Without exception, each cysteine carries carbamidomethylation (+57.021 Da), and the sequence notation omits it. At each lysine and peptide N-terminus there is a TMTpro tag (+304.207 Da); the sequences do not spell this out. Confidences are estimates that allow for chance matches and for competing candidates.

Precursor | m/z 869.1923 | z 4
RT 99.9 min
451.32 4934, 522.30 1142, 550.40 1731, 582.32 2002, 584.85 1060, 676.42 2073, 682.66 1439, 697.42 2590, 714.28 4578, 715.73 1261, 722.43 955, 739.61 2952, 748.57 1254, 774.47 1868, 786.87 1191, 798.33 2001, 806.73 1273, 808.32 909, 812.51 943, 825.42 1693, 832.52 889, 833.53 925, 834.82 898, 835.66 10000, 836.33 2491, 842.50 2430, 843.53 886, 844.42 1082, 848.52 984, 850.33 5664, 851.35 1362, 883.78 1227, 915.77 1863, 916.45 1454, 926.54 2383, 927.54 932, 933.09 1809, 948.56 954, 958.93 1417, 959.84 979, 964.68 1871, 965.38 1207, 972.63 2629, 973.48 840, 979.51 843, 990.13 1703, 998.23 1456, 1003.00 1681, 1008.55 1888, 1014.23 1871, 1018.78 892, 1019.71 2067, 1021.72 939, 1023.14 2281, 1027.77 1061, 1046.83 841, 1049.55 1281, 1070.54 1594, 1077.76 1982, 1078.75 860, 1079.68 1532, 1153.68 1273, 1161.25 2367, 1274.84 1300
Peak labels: 451.32: y1 | 697.42: y3 | 825.42: y4 | 926.54: y5 | 1153.68: y7 | 1049.55: b7 | 842.50: b14^2 | 972.63: b16^2 | 1023.14: b17^2 | 1079.68: b18^2 | 1274.84: b21^2 | 833.53: b14-H2O^2 | 582.32: y2 or b3 | 927.54: y5+i
Candidate sequences: {"GYGLCHGSAGNAYAFLTLYNLTQDMK": "99%"}
Modifications: only the fixed ones
Chemical formula: C143[13C]14H239N35[15N]4O45S2
Monoisotopic mass: 3472.7405 Da
Precursor mass error: -0.1 ppm
Protein match: Glutathione S-transferase LANCL1 (LANCL1, O43813)
Protein's organism: Homo sapiens
Order not fixed by the main ion series: G1-G7, S8-A14, F15-L16, N20-L21, D24-M25

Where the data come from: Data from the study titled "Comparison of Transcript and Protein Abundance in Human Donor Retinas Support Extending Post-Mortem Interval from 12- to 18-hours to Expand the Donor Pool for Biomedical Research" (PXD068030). The specimen is from Homo sapiens. Recorded for this sample: material: retina (macular punch inferior to fovea); mixed in multiplex: post-mortem interval 12 h and 18 h, 7 donors; fraction: high pH fraction 34% acetonitrile. enzyme=trypsin. Which instrument and fragmentation? Orbitrap Eclipse and CID. Fragment m/z values are accurate only to about 0.5.